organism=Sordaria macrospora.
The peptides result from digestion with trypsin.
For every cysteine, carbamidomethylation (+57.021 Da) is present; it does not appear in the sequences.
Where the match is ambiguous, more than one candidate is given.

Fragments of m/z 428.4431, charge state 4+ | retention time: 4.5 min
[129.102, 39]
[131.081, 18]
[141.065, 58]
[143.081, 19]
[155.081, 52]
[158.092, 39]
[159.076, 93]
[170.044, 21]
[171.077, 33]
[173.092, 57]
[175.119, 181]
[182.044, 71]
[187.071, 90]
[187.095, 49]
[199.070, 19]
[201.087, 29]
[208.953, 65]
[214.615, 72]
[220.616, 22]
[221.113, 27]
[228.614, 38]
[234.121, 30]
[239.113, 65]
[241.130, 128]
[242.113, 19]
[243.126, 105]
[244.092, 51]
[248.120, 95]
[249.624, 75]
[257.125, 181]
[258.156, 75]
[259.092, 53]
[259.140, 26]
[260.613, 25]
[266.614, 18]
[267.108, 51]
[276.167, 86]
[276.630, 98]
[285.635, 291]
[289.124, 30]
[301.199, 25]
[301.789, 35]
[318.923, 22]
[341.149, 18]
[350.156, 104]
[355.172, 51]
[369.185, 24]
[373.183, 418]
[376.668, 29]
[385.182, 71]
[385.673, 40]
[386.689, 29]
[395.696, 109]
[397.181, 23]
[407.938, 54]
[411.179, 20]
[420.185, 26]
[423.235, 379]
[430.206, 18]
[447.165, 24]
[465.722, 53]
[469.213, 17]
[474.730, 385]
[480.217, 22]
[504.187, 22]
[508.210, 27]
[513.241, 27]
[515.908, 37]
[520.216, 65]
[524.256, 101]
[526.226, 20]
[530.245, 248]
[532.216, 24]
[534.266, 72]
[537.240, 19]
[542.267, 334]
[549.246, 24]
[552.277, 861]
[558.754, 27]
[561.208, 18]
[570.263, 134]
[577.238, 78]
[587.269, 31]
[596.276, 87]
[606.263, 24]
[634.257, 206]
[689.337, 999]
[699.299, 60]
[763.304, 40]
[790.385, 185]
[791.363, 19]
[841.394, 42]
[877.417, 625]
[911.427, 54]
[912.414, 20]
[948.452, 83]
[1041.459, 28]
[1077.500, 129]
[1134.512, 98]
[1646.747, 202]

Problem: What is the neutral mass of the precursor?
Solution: M = (m/z − 1.00728) × 4 = 1709.743 Da.

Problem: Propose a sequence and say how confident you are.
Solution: TRDM[Oxidation]GGEASTHEFTR
Match probability: 0.99

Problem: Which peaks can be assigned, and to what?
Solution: 131.081 internal AS-28 | 141.065 internal AS-18 | 158.092 y1-17 | 159.076 internal AS | 173.092 internal EA-28 | 175.119 y1 | 187.071 internal GE | 187.095 b3^2 | 201.087 internal EA | 239.113 internal TH | 241.130 b2-17 | 244.092 internal GGE | 258.156 b2 | 259.140 y2-17 | 260.613 b4^2 | 267.108 internal HE | 276.167 y2 | 289.124 b5^2 | 355.172 b3-18 | 373.183 b3 | 386.689 y6-18^2 | 395.696 y6^2 | 397.181 internal ASTH | 423.235 y3 | 430.206 y7-18^2 | 465.722 y8-18^2 | 474.730 y8^2 | 513.241 b5-64 | 520.216 b4 | 530.245 y9-18^2 | 534.266 y4-18 | 537.240 y14^3 | 549.246 a5 | 552.277 y4 | 558.754 y10-18^2 | 570.263 b6-64 | 577.238 b5 | 587.269 y11-18^2 | 596.276 y11^2 | 606.263 a6 | 634.257 b6 | 689.337 y5 | 763.304 b7 | 790.385 y6 | 877.417 y7 | 948.452 y8 | 1077.500 y9 | 1134.512 y10

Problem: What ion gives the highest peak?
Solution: You are looking at y5 at m/z 689.337, which corresponds to the last 5 residues (HEFTR), charge 1+.

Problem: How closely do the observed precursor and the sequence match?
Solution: The error is +0.3 ppm relative to the theoretical m/z of 428.4430.